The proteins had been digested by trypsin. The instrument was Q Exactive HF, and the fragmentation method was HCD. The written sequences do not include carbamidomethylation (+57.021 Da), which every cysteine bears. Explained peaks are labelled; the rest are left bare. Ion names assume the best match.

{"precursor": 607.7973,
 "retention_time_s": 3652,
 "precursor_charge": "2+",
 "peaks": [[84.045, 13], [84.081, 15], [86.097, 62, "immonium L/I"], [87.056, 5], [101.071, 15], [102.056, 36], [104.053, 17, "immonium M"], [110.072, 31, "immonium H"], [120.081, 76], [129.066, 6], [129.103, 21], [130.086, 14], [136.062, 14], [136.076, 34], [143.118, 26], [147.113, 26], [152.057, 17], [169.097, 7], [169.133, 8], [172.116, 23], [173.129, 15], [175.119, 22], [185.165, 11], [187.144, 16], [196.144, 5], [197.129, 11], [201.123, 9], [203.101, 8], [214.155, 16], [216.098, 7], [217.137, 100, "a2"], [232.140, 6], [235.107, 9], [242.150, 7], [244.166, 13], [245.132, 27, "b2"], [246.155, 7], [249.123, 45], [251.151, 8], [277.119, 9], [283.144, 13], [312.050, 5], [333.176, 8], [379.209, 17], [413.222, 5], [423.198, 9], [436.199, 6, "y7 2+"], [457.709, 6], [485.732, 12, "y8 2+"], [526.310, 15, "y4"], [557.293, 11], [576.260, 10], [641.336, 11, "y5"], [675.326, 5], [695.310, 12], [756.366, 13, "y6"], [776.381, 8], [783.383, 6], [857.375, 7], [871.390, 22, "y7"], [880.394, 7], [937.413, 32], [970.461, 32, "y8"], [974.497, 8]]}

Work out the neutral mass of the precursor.
The neutral mass is 1213.580 Da, from (m/z − 1.00728) × 2.

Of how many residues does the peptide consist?
Length: 10 residues.

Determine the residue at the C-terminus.
Leucine or isoleucine (L/I)

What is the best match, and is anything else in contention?
MIVDDDHTRI
P(correct): 0.99
Other possibilities: none

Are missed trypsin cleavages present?
1 in total, after R9.